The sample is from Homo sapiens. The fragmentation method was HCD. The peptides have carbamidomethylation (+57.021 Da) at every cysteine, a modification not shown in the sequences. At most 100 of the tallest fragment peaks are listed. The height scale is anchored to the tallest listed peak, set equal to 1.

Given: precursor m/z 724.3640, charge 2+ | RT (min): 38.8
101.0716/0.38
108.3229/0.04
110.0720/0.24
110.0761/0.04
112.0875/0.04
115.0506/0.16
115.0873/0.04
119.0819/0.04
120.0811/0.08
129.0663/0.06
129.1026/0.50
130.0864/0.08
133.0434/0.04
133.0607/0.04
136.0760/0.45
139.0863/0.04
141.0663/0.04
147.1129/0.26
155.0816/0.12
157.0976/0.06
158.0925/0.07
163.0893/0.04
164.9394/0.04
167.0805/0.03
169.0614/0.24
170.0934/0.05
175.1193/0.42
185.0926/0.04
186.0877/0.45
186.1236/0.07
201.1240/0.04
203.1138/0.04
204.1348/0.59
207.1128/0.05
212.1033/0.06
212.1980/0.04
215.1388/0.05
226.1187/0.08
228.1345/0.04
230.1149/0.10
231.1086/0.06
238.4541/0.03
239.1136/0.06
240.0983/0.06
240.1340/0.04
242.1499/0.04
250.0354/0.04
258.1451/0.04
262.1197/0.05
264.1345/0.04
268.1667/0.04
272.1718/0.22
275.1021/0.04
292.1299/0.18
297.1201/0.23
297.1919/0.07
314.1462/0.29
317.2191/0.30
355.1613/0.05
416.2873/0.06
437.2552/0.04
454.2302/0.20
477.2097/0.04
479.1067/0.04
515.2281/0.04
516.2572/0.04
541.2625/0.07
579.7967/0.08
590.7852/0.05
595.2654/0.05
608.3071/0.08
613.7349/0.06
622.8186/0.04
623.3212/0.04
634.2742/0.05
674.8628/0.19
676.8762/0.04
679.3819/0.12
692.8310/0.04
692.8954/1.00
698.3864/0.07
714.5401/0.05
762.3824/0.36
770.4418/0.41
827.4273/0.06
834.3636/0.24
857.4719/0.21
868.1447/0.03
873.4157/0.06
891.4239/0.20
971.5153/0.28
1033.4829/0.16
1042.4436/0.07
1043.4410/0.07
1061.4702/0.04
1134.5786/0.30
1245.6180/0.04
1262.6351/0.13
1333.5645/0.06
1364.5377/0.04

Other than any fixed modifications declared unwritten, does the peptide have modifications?
No modification to report.

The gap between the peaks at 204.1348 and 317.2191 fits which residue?
The observed gap, 113.0843, agrees with the residue mass of leucine or isoleucine (L/I), 113.0841.

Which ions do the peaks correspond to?
101.0716 [imm. Q], 129.1026 [y1-H2O], 130.0864 [y1-NH3], 136.0760 [imm. Y], 147.1129 [y1], 158.0925 [a2], 169.0614 [b2-NH3], 186.0877 [b2], 186.1236 [y2-H2O], 204.1348 [y2], 297.1201 [b3-NH3], 314.1462 [b3], 317.2191 [y3], 355.1613 [int PQE], 416.2873 [y4], 454.2302 [int PQEV], 477.2097 [b4], 622.8186 [y11-H2O^2+], 623.3212 [y11-H2O^2+ 13C], 770.4418 [y7], 857.4719 [y8], 971.5153 [y9], 1134.5786 [y10], 1245.6180 [y11-NH3], 1262.6351 [y11]

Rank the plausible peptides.
GQQYNSPQEVIGK (99%)

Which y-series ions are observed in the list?
y1, y2, y3, y4, y7, y8, y9, y10 and y11.

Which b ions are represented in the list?
b2, b3 and b4.